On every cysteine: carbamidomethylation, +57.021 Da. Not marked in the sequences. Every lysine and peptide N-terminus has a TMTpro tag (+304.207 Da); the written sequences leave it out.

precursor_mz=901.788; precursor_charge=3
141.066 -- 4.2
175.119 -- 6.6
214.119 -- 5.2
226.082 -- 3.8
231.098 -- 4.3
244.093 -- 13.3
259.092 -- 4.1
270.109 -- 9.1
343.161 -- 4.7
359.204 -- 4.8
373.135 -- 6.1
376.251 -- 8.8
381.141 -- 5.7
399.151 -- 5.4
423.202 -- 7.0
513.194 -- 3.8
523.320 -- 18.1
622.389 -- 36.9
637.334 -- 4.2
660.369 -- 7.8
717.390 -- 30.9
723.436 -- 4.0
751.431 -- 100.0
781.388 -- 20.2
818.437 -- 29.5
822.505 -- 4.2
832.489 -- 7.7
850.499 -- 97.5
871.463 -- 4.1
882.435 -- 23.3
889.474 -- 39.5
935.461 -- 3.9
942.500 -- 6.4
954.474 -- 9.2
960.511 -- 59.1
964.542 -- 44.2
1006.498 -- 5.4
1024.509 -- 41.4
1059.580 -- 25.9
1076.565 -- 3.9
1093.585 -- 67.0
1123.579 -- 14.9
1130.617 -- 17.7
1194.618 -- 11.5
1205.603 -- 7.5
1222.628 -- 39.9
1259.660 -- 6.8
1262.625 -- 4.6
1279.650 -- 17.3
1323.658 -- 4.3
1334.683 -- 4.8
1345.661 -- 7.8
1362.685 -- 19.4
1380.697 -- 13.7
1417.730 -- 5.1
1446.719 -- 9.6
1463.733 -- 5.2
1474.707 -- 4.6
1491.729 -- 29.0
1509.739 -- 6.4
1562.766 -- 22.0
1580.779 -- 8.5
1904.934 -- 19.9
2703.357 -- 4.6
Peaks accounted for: y1 = 175.119, internal VN = 214.119, internal NE-H2O = 226.082, internal TE = 231.098, internal NE = 244.093, internal EE = 259.092, internal EVN = 343.161, y3-CH4SO = 359.204, internal NEE = 373.135, b1 = 376.251, y3 = 423.202, b2 = 523.320, b3 = 622.389, y5 = 637.334, y6-CH4SO = 660.369, y7-CH4SO = 717.390, a4 = 723.436, b4 = 751.431, y7 = 781.388, y8-CH4SO = 818.437, a5 = 822.505, b5-H2O = 832.489, b5 = 850.499, y8 = 882.435, y9-CH4SO = 889.474, y9-H2O = 935.461, y10-CH4SO = 960.511, b6 = 964.542, y10-H2O = 1006.498, y10 = 1024.509, y11-CH4SO = 1059.580, b7-NH3 = 1076.565, b7 = 1093.585, y11 = 1123.579, y12-CH4SO = 1130.617, y12 = 1194.618, b8-NH3 = 1205.603, b8 = 1222.628, y13-CH4SO = 1259.660, b9-NH3 = 1262.625, b9 = 1279.650, y13 = 1323.658, b10-H2O = 1362.685, b10 = 1380.697, y15-CH4SO = 1417.730, b11-H2O = 1491.729, b11 = 1509.739, b12-H2O = 1562.766, b12 = 1580.779, parent = 2703.357
What it could be:
#1 AFVEVNEEGTEAVAATGSTITM[Oxidation]R (confidence 0.99)
Mods: oxidation on M22 | Backbone bonds with an ion: 18 of 22 | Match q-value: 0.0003 | Protein match: Serpin B6 (Serpinb6a, A0ABK0LM84) | Position in protein: 386-408

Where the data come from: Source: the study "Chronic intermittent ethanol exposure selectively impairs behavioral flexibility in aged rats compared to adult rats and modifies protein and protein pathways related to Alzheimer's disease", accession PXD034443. The biological material was derived from Rattus norvegicus. Conditions of this sample: material: hippocampus; time: aged (70 weeks old at start); tmt mix: ethanol gavage and water gavage rats; fraction: 15. The proteins had been digested by trypsin. MS instrument: Q Exactive HF.